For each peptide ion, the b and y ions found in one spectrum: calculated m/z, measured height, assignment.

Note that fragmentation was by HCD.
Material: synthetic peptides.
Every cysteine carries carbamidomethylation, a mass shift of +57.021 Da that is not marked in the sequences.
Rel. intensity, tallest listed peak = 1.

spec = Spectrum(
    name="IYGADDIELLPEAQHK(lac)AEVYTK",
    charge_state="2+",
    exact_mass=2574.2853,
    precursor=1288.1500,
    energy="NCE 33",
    mass=[1827.949,1698.906,1585.822,1472.738,1246.643,1175.605,1047.547,990.478,910.488,877.394,748.351,736.873,710.372,639.335,635.267,520.240,510.292,411.224,405.213,334.176,277.155,248.160,147.113],
    I=[0.063,0.095,0.177,1.000,0.098,0.106,0.185,0.150,0.139,0.188,0.096,0.054,0.101,0.046,0.169,0.080,0.047,0.152,0.059,0.125,0.094,0.080,0.051],
    annotation=["y(15)","y(14)","y(13)","y(12)","y(10)","y(9)","y(8)","b(9)","y(7)","b(8)","b(7)","y(12)^2","y(6)","y(5)","b(6)","b(5)","y(4)","y(3)","b(4)","b(3)","b(2)","y(2)","y(1)"]
)

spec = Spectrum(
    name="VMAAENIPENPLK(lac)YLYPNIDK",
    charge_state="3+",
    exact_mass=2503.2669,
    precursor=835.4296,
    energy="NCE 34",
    mass=[1435.783,1338.730,1279.635,1225.646,1069.498,1025.530,955.455,862.467,749.383,729.360,718.395,616.276,586.320,489.267,375.224,373.190,302.153,262.140,231.116,147.113],
    I=[0.070,0.027,0.043,0.232,0.112,0.376,0.028,0.186,0.479,0.319,0.046,0.101,1.000,0.084,0.113,0.048,0.079,0.133,0.128,0.122],
    annotation=["y(11)","y(10)","b(12)","y(9)","b(10)","y(8)","b(9)","y(7)","y(6)","b(7)","y(11)^2","b(6)","y(5)","y(4)","y(3)","b(4)","b(3)","y(2)","b(2)","y(1)"]
)

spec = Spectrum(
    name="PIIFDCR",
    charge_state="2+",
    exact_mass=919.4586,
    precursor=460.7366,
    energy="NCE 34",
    mass=[823.413,710.329,597.245,586.324,450.177,335.150,324.228,211.144,175.119],
    I=[0.329,0.878,0.333,0.006,0.072,1.000,0.030,0.357,0.107],
    annotation=["y(6)","y(5)","y(4)","b(5)","y(3)","y(2)","b(3)","b(2)","y(1)"]
)

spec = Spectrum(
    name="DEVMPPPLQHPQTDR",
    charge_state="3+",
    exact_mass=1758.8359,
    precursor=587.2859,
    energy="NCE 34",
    mass=[1285.665,1188.612,1091.559,994.506,881.422,753.364,708.856,643.336,616.305,594.810,546.283,519.252,497.757,475.186,441.215,391.194,377.186,344.145,308.656,245.077,175.119],
    I=[0.012,0.209,0.324,0.032,0.061,0.138,0.027,0.568,0.226,1.000,0.328,0.010,0.019,0.012,0.008,0.010,0.019,0.316,0.045,0.788,0.170],
    annotation=["y(11)","y(10)","y(9)","y(8)","y(7)","y(6)","y(12)^2","y(11)^2","y(5)","y(10)^2","y(9)^2","y(4)","y(8)^2","b(4)","y(7)^2","y(3)","y(6)^2","b(3)","y(5)^2","b(2)","y(1)"]
)

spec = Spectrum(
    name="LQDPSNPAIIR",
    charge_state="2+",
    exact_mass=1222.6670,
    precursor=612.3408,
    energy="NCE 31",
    mass=[1110.590,1049.563,982.532,867.505,770.452,752.357,683.420,655.305,569.377,555.799,491.769,434.256,401.287,357.177,288.203,285.192,242.150,175.119],
    I=[0.007,0.009,0.610,1.000,0.116,0.005,0.041,0.021,0.258,0.027,0.006,0.175,0.022,0.261,0.044,0.032,0.405,0.414],
    annotation=["y(10)","b(10)","y(9)","y(8)","y(7)","b(7)","y(6)","b(6)","y(5)","y(10)^2","y(9)^2","y(8)^2","y(3)","b(3)","y(2)","y(5)^2","b(2)","y(1)"]
)

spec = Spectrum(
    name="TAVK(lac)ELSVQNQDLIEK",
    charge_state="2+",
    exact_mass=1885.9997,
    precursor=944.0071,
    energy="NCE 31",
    mass=[1615.854,1498.775,1415.738,1286.695,1173.611,1142.605,1086.579,987.511,900.504,893.483,859.452,808.430,801.435,745.409,714.403,617.350,601.319,587.309,543.793,502.324,472.277,389.239,276.155,272.160,173.092,147.113],
    I=[0.031,0.022,0.474,0.650,0.927,0.048,0.388,0.669,0.078,0.055,0.542,0.186,0.032,0.238,0.193,0.154,0.301,0.013,0.021,0.310,0.632,0.256,0.397,0.244,1.000,0.417],
    annotation=["y(13)","b(13)","y(12)","y(11)","y(10)","b(10)","y(9)","y(8)","b(8)","y(15)^2","y(7)","y(13)^2","b(7)","y(6)","b(6)","y(5)","b(5)","y(10)^2","y(9)^2","y(4)","b(4)","y(3)","y(2)","b(3)","b(2)","y(1)"]
)

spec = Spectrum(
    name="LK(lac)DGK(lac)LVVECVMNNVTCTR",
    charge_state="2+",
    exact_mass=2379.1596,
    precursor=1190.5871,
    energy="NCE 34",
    mass=[799.456,686.372,486.256,429.234,314.207,276.167,175.119],
    I=[0.174,0.234,0.737,0.385,1.000,0.257,0.769],
    annotation=["b(6)","b(5)","b(4)","b(3)","b(2)","y(2)","y(1)"]
)

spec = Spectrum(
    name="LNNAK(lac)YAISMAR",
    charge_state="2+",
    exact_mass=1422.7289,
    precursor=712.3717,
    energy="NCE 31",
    mass=[1310.652,1196.609,1082.566,1047.547,1011.529,960.515,847.431,811.413,655.830,648.350,613.330,577.313,541.787,506.268,464.229,424.219,413.214,377.197,342.177,246.156,228.134,175.119],
    I=[0.025,0.227,0.334,0.002,0.648,0.006,0.004,1.000,0.036,0.503,0.094,0.258,0.016,0.110,0.509,0.009,0.150,0.159,0.348,0.111,0.547,0.373],
    annotation=["y(11)","y(10)","y(9)","b(9)","y(8)","b(8)","b(7)","y(7)","y(11)^2","y(6)","b(5)","y(5)","y(9)^2","y(8)^2","y(4)","b(7)^2","b(4)","y(3)","b(3)","y(2)","b(2)","y(1)"]
)

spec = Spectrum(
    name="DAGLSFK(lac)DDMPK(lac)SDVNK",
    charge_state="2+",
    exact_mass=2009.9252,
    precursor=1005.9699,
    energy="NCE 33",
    mass=[1654.763,1567.731,1420.662,1220.546,1105.519,990.492,859.452,762.399,562.283,475.251,444.209,360.224,357.177,261.156,244.093,187.071,147.113],
    I=[0.159,0.143,0.244,0.360,0.205,0.311,1.000,0.095,0.346,0.166,0.067,0.107,0.134,0.255,0.681,0.235,0.073],
    annotation=["y(13)","y(12)","y(11)","y(10)","y(9)","y(8)","y(7)","y(6)","y(5)","y(4)","b(5)","y(3)","b(4)","y(2)","b(3)","b(2)","y(1)"]
)

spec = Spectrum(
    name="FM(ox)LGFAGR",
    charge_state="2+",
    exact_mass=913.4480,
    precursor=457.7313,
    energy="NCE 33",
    mass=[767.387,620.352,507.267,450.246,303.178,295.111,232.140,175.119],
    I=[0.072,1.000,0.605,0.104,0.077,0.212,0.049,0.240],
    annotation=["y(7)","y(6)","y(5)","y(4)","y(3)","b(2)","y(2)","y(1)"]
)

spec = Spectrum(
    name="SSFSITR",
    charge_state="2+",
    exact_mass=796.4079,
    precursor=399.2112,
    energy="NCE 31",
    mass=[710.383,623.351,623.304,522.256,476.283,409.172,389.251,355.695,322.140,312.179,276.167,238.645,175.119,175.071],
    I=[0.108,0.886,0.003,0.001,1.000,0.016,0.317,0.010,0.019,0.119,0.152,0.003,0.124,0.347],
    annotation=["y(6)","y(5)","b(6)","b(5)","y(4)","b(4)","y(3)","y(6)^2","b(3)","y(5)^2","y(2)","y(4)^2","y(1)","b(2)"]
)

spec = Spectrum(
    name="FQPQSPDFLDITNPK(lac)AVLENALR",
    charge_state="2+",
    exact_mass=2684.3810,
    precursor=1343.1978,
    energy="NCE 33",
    mass=[1886.038,1738.970,1625.886,1510.859,1397.775,1296.727,1182.684,1085.631,885.515,814.478,715.410,602.326,588.278,501.246,473.283,373.187,359.240,288.203,276.134,175.119],
    I=[0.040,0.110,0.256,0.250,0.471,0.341,1.000,0.073,0.255,0.213,0.367,0.150,0.298,0.026,0.309,0.018,0.068,0.100,0.275,0.217],
    annotation=["y(16)","y(15)","y(14)","y(13)","y(12)","y(11)","y(10)","y(9)","y(8)","y(7)","y(6)","y(5)","b(5)","b(4)","y(4)","b(3)","y(3)","y(2)","b(2)","y(1)"]
)

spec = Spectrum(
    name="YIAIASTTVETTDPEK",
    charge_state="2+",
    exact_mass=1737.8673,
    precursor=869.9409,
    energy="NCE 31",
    mass=[1463.726,1462.727,1391.690,1278.606,1207.569,1120.537,1019.489,920.509,918.441,821.440,819.373,731.867,720.393,690.330,589.283,560.772,532.313,488.235,461.276,373.208,348.192,277.155,276.155,147.113],
    I=[0.125,0.252,0.110,0.503,0.329,0.168,0.130,0.002,0.123,0.008,0.145,0.003,0.002,0.178,0.090,0.006,0.040,0.137,0.088,0.495,1.000,0.854,0.025,0.090],
    annotation=["b(14)","y(14)","y(13)","y(12)","y(11)","y(10)","y(9)","b(9)","y(8)","b(8)","y(7)","y(14)^2","b(7)","y(6)","y(5)","y(10)^2","b(5)","y(4)","b(4)","y(3)","b(3)","b(2)","y(2)","y(1)"]
)